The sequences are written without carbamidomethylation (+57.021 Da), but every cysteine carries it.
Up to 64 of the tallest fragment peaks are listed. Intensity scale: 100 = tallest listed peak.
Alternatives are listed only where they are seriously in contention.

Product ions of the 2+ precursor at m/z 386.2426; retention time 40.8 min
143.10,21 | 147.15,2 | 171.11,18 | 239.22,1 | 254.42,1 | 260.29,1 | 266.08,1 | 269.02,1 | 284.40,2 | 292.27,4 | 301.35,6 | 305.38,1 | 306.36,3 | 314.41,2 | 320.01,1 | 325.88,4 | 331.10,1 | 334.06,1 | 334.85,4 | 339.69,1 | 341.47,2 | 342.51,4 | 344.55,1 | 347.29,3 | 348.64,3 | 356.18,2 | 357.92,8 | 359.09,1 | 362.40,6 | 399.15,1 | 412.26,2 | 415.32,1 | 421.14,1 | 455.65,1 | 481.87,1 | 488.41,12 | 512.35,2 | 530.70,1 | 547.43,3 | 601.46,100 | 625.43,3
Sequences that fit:
1. GLLLDLK (0.30)
2. GLILDLK (0.30)
3. GLILDIK (0.30)
Mass alone cannot separate the I and L versions.
Measured neutral mass: 770.471 Da
What each peak is, assuming the first:
143.10,21 a2 | 147.15,2 y1 | 171.11,18 b2 | 239.22,1 ? | 254.42,1 ? | 260.29,1 ? | 266.08,1 ? | 269.02,1 ? | 284.40,2 ? | 292.27,4 y5-H2O^2+ | 301.35,6 y5^2+ | 305.38,1 ? | 306.36,3 ? | 314.41,2 ? | 320.01,1 ? | 325.88,4 ? | 331.10,1 ? | 334.06,1 ? | 334.85,4 ? | 339.69,1 ? | 341.47,2 ? | 342.51,4 ? | 344.55,1 ? | 347.29,3 ? | 348.64,3 ? | 356.18,2 ? | 357.92,8 y6^2+ | 359.09,1 ? | 362.40,6 ? | 399.15,1 ? | 412.26,2 ? | 415.32,1 ? | 421.14,1 ? | 455.65,1 ? | 481.87,1 ? | 488.41,12 y4 | 512.35,2 ? | 530.70,1 ? | 547.43,3 ? | 601.46,100 y5 | 625.43,3 b6

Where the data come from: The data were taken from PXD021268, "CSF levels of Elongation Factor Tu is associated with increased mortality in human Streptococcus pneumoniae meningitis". Species of origin: Homo sapiens. Conditions of this sample: material: cerebrospinal fluid; clinical group: pneumococcal meningitis; time: hospital admission, before antibiotics. Proteolysis: trypsin. Precursors were fragmented using CID; instrument: LTQ Orbitrap. The fragment scans are low resolution (about ±0.5 m/z).